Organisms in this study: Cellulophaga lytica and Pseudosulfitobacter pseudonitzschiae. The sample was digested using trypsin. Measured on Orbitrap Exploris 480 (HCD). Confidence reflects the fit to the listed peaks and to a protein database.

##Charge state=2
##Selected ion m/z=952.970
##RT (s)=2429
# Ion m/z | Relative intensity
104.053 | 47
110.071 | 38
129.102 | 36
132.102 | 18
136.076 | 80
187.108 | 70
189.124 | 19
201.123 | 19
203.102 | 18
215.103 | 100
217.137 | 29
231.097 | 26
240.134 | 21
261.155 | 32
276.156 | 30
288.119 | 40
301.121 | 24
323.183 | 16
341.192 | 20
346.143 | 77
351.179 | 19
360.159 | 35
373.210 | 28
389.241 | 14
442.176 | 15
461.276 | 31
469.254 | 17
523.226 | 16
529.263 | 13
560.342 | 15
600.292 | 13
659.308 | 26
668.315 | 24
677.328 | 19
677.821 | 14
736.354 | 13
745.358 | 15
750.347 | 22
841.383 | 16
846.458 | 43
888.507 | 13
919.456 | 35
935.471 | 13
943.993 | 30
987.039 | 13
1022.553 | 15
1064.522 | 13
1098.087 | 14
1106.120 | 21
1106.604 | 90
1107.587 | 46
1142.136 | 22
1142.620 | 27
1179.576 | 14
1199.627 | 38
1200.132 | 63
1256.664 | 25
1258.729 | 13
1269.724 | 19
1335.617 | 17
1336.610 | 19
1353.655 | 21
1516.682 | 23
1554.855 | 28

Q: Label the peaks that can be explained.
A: 132.102: y_1 | 189.124: y_2 | 276.156: y_3 | 389.241: y_4 | 231.097: b_2 | 288.119: b_3 | 529.263: b_5 | 919.456: b_8 | 1179.576: b_10 | 1353.655: b_12 | 677.328: b_12^2 | 1516.682: b_13 | 659.308: b_6-NH3 | 1335.617: b_12-H2O | 1336.610: b_12-NH3 | 668.315: b_12-H2O^2 | 750.347: b_13-NH3^2 | 203.102: a_2 | 136.076: Imm-Y

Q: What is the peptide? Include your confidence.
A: TEGIQFKDPYSSYISGL, probability 99%

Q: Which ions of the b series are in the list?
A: b2, b3, b5, b8, b10, b12 and b13.

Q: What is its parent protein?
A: Magnesium chelatase subunit Chll (Celly_2532, F0RIK5, Cellulophaga lytica), residues 472 to 488.

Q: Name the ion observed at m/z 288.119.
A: The peak at m/z 288.119 is b_3: the first 3 residues (TEG), charge 1+.